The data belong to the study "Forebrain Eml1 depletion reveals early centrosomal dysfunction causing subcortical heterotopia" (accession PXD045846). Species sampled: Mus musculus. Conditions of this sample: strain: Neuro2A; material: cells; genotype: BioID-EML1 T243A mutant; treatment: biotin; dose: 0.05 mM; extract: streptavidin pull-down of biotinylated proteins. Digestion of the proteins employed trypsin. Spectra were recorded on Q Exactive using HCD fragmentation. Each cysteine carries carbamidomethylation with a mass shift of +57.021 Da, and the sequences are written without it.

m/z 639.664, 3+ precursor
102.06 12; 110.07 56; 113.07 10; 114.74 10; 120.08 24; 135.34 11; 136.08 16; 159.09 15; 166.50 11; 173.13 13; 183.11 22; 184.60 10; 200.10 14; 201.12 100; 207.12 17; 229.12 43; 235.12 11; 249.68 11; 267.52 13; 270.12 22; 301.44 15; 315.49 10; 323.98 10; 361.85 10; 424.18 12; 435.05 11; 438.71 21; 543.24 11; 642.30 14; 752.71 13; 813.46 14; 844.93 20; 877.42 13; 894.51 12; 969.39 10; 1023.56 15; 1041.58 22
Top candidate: EVLADRPLFPHVLCHN, 90%
PTMs: only the fixed ones | Formula: C86H133N25O23S | Monoisotopic mass: 1915.9727 Da | Matched intensity: 59% | Cleavages seen: 6 of 15 | Protein: Heterogeneous nuclear ribonucleoprotein U (Hnrnpu, Q8VEK3) | Measured neutral mass: 1915.970 Da
Matched peaks:
201.12	a2+
110.07	imm. H
229.12	b2+
120.08	imm. F
270.12	y2+
1041.58	b9+
438.71	y7++
844.93	y14++
207.12	int. PH-CO
1023.56	b9-H2O+
642.30	y5+
894.51	b8+
102.06	a1+
235.12	int. PH
543.24	y4+